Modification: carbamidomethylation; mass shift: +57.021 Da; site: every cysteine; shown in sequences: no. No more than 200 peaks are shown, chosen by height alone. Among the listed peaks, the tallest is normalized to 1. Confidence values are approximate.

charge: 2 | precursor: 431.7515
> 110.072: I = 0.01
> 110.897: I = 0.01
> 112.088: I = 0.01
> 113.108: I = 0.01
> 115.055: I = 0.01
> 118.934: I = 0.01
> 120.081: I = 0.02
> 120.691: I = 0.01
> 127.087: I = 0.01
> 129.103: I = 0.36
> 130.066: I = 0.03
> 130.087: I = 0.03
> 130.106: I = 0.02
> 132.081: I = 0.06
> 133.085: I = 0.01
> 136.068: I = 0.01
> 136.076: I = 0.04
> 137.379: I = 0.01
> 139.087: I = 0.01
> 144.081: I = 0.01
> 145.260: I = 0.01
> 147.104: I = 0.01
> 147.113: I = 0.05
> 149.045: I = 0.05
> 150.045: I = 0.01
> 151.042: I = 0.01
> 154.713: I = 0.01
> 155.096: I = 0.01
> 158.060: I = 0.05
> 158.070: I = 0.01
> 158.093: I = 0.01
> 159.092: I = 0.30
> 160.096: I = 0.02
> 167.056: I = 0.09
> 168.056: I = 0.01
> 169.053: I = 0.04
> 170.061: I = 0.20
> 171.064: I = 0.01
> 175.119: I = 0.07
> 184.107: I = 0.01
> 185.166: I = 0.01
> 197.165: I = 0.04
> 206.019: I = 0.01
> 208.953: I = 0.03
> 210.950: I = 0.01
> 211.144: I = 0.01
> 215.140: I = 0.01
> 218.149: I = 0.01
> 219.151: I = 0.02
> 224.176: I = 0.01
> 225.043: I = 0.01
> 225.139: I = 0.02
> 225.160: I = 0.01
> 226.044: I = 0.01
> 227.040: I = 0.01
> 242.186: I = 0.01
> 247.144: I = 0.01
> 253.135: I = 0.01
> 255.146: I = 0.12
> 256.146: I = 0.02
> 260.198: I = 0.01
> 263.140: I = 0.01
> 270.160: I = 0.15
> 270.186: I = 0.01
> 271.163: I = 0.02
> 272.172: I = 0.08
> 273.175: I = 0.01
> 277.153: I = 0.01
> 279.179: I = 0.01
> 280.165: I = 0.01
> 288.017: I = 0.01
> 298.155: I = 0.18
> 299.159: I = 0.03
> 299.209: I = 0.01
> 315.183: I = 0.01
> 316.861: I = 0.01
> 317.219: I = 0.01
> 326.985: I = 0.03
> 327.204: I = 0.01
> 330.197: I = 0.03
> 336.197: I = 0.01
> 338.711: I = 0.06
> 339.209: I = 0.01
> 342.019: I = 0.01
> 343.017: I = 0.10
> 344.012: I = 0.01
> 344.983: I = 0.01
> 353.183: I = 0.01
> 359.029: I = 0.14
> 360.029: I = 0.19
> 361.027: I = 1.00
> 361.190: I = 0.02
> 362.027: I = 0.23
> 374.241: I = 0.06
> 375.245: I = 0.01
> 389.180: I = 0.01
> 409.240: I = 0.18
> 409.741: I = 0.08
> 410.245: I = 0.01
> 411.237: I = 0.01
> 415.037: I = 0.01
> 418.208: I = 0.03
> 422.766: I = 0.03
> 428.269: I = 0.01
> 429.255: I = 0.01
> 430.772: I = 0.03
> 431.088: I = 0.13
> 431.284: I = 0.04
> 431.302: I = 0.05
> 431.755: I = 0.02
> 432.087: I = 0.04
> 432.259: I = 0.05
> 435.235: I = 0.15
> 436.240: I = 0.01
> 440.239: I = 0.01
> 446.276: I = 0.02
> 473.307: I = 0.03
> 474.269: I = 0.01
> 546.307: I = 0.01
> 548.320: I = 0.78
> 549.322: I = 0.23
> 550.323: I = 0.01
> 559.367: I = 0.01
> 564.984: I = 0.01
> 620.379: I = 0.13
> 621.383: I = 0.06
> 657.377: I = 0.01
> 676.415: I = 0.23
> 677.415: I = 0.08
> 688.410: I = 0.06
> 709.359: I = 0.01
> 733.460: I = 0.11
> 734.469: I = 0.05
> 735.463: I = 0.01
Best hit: WKLYPR, 0.98
Formula: C43H63N11O8 | Backbone bonds with an ion: 5 of 5 | Species: Homo sapiens | Measured neutral mass: 861.488 Da | Stretches of unproven order: none
Ion assignments: 175.119 is y1, 272.172 is y2, 435.235 is y3, 548.320 is y4, 676.415 is y5, 338.711 is y5++, 315.183 is b2, 428.269 is b3, 158.093 is y1-NH3, 255.146 is y2-NH3, 418.208 is y3-NH3, 330.197 is y5-NH3++, 298.155 is b2-NH3, 411.237 is b3-NH3, 112.088 is Imm-R-NH3, 136.076 is Imm-Y, 159.092 is Imm-W, 160.096 is Imm-W isotope, 273.175 is y2 isotope, 299.159 is b2-NH3 isotope, 339.209 is y5++ isotope, 436.240 is y3 isotope, 549.322 is y4 isotope, 550.323 is y4 2nd isotope, 677.415 is y5 isotope

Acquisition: Sample source (organism): Homo sapiens. The peptides result from digestion with trypsin. Method used for fragmentation: HCD.